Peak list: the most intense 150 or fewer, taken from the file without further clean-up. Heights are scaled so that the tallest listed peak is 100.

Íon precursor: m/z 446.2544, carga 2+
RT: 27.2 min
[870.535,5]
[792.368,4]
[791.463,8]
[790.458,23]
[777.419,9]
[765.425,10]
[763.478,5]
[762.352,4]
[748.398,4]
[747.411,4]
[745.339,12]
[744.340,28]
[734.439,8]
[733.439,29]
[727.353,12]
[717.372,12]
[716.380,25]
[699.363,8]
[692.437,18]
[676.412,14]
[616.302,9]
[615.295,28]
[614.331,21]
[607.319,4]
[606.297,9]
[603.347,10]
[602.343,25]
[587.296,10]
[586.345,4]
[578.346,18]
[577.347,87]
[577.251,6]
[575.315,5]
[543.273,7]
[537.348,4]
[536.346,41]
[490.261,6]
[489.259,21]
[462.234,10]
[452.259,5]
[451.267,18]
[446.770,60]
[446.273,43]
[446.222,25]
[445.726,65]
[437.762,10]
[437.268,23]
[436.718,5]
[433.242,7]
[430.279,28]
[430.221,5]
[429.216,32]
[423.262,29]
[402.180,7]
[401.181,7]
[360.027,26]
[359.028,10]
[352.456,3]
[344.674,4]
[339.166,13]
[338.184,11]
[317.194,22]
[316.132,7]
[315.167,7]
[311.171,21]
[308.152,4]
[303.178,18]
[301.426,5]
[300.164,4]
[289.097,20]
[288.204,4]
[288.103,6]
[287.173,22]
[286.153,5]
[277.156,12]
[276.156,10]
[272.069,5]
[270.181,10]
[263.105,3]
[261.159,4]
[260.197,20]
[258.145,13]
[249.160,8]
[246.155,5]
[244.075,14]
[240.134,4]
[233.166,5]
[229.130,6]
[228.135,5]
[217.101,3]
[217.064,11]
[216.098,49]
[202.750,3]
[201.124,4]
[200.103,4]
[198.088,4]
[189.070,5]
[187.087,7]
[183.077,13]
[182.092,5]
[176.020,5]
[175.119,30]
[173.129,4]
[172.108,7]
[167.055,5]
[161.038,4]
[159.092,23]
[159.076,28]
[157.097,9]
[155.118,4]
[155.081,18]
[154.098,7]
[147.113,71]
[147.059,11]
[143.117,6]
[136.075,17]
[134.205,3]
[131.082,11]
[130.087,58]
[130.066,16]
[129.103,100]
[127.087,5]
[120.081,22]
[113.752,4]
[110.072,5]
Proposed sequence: TGGVFLAAR
Certainty: leaning
Next best: TGGVFIAAR - doubtful
Fragment ions under the best match:
| m/z | ion |
|---|---|
| 175.12 | y1 |
| 246.16 | y2 |
| 317.19 | y3 |
| 430.28 | y4 |
| 577.35 | y5 |
| 676.41 | y6 |
| 733.44 | y7 |
| 790.46 | y8 |
| 159.08 | b2 |
| 216.10 | b3 |
| 315.17 | b4 |
| 462.23 | b5 |
| 575.32 | b6 |
| 229.13 | y2-NH3 |
| 300.16 | y3-NH3 |
| 198.09 | b3-H2O |
| 131.08 | a2 |
| 287.17 | a4 |
| 120.08 | immonium F |
| 217.10 | b3+i |
| 578.35 | y5+i |
| 734.44 | y7+i |
| 791.46 | y8+i |

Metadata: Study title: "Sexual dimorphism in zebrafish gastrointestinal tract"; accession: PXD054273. Sample: Danio rerio. Conditions of this sample: material: gastrointestinal tract. Proteolysis was carried out with trypsin. Acquired on Q Exactive HF with HCD.